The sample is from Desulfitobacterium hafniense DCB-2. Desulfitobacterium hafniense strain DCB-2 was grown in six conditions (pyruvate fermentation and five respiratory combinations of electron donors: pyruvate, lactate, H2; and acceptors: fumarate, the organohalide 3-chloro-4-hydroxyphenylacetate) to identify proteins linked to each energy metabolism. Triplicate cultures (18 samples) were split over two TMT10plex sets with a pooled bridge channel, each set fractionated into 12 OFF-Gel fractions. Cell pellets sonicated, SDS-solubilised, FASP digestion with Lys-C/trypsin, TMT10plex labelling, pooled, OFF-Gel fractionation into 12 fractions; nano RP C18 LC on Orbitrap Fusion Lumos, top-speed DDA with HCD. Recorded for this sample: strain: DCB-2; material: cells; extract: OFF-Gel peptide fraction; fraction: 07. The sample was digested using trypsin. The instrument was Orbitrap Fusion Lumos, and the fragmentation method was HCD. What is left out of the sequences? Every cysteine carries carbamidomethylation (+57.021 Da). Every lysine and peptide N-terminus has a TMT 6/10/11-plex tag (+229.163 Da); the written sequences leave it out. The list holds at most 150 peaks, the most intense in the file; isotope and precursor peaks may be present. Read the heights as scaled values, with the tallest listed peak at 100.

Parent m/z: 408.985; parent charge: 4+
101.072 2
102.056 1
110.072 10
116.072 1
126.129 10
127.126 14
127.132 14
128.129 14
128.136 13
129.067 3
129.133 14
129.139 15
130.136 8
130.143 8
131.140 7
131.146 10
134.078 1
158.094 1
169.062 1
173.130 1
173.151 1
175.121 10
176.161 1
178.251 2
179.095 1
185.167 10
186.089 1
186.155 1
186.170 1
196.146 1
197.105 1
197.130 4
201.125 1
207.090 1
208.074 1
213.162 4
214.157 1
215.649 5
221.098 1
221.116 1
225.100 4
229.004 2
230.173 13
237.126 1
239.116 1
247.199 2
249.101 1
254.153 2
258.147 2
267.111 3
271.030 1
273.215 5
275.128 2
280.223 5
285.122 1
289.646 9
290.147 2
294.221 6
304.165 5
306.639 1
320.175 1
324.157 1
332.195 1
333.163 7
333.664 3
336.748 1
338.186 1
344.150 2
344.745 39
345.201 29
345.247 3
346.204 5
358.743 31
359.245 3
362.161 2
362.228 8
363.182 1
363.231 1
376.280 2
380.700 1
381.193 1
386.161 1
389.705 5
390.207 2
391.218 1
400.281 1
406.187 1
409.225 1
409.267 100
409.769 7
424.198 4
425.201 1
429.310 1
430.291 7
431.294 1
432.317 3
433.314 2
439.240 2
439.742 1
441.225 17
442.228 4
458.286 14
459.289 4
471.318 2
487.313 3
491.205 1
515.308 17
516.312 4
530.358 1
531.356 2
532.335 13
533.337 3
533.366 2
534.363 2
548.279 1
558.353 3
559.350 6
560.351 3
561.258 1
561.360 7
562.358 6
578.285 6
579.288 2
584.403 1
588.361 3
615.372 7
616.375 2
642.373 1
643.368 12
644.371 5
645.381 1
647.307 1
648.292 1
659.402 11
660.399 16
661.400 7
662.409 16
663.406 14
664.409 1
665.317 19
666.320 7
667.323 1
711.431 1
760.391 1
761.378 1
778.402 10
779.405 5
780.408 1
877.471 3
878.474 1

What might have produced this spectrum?
DIGQIVLSHHER
Posterior probability: 99%

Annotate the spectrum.
mz,ion
101.072,Q immonium
102.056,E immonium
110.072,H immonium
126.129,tag reporter
127.126,tag reporter
127.132,tag reporter
128.129,tag reporter
128.136,tag reporter
129.133,tag reporter
129.139,tag reporter
130.136,tag reporter
130.143,tag reporter
131.140,tag reporter
131.146,tag reporter
158.094,y(1)-NH3
173.130,internal LS-CO
175.121,y(1)
185.167,internal IV-CO
186.089,internal GQ
186.170,internal IV-CO+i
197.105,internal SH-CO
201.125,internal LS
207.090,internal SH-H2O
213.162,internal IV
221.116,y(3)^2
225.100,internal SH
230.173,cleaved tag
239.116,internal HE-CO
249.101,internal HE-H2O
267.111,internal HE
275.128,internal HH
289.646,y(4)^2
290.147,y(4)^2+i
304.165,y(2)
320.175,internal LSH-H2O
324.157,y(5)-H2O^2
333.163,y(5)^2
333.664,y(5)^2+i
338.186,internal LSH
344.150,internal SHH-H2O
345.201,b(1)
346.204,b(1)+i
362.161,internal SHH
380.700,y(6)-H2O^2
381.193,y(6)-NH3^2
389.705,y(6)^2
390.207,y(6)^2+i
424.198,y(3)-NH3
425.201,y(3)-NH3+i
430.291,a(2)
431.294,a(2)+i
439.240,y(7)^2
439.742,y(7)^2+i
441.225,y(3)
442.228,y(3)+i
458.286,b(2)
459.289,b(2)+i
487.313,a(3)
491.205,internal SHHE
515.308,b(3)
516.312,b(3)+i
561.258,y(4)-NH3
578.285,y(4)
579.288,y(4)+i
615.372,a(4)
616.375,a(4)+i
643.368,b(4)
644.371,b(4)+i
647.307,y(5)-H2O
648.292,y(5)-NH3
665.317,y(5)
666.320,y(5)+i
667.323,y(5)+2i
760.391,y(6)-H2O
761.378,y(6)-NH3
778.402,y(6)
779.405,y(6)+i
780.408,y(6)+2i
877.471,y(7)
878.474,y(7)+i